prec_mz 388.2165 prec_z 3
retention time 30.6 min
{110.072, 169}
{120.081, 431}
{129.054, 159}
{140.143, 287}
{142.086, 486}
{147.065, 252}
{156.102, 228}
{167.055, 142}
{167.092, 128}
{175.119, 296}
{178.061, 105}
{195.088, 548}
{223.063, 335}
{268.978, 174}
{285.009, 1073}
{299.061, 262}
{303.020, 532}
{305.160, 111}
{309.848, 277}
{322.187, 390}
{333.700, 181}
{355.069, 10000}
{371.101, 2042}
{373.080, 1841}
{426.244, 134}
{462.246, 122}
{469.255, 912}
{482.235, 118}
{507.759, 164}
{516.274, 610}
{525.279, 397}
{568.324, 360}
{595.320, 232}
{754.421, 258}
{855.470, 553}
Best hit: LGHTK[Carboxymethyl]VFFR (0.35) / IGHTK[Carboxymethyl]VFFR (0.35)
I/L variants: identical fragment masses.
Explained peaks (first sequence): [(469.255, "y3"), (516.274, "y8-H2O 2+"), (855.470, "y6"), (120.081, "immonium F"), (525.279, "y8 2+"), (322.187, "y2"), (568.324, "y4"), (175.119, "y1"), (754.421, "y5"), (595.320, "b5"), (110.072, "immonium H"), (305.160, "y2-NH3")]

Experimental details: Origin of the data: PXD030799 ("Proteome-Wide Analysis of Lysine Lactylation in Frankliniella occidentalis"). The sample was prepared from Frankliniella sp. BIOUG14947-G11. Peptides were generated by digestion with trypsin. Note that the data were acquired on Q Exactive HF with HCD fragmentation.